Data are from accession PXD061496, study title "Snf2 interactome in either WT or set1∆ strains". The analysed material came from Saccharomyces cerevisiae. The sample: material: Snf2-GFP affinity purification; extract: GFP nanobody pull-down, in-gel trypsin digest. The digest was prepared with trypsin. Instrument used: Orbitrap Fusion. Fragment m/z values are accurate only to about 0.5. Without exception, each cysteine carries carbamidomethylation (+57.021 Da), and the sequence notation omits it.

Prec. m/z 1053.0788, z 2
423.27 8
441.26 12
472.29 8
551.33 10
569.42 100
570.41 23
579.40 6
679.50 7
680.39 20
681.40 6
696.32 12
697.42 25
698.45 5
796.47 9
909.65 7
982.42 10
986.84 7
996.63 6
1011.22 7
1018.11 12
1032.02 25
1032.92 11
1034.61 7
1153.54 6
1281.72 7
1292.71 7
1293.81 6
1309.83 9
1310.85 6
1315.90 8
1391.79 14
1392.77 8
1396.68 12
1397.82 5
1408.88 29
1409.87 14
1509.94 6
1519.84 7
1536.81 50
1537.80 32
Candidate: QILQILDQDELVQPPLDK (confident, 99%)
Formula: C94H157N23O31 | Precursor mass error: +0.7 ppm | Backbone bonds with an ion: 8 of 17 | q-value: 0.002 | From protein: SWI/SNF global transcription activator complex subunit SWP82 (SWP82, P43554) | Protein positions: 45-62 | Measured neutral mass: 2104.143 Da | Order not shown by the fragments: Q1-I5, D7-Q8, D9-E10, P15-K18
Peak assignments: 472.29 -> y_4, 551.33 -> y_5-H2O, 569.42 -> y_5, 570.41 -> y_5 isotope, 579.40 -> b_5-NH3, 679.50 -> y_6-H2O, 680.39 -> y_6-NH3, 697.42 -> y_6, 698.45 -> y_6 isotope, 796.47 -> y_7, 909.65 -> y_8, 1153.54 -> y_10, 1292.71 -> b_11-NH3, 1293.81 -> b_11-NH3 isotope, 1309.83 -> b_11, 1310.85 -> b_11 isotope, 1391.79 -> b_12-NH3, 1392.77 -> b_12-NH3 isotope, 1396.68 -> y_12, 1397.82 -> y_12 isotope, 1408.88 -> b_12, 1409.87 -> b_12 isotope, 1509.94 -> y_13, 1519.84 -> b_13-NH3, 1536.81 -> b_13, 1537.80 -> b_13 isotope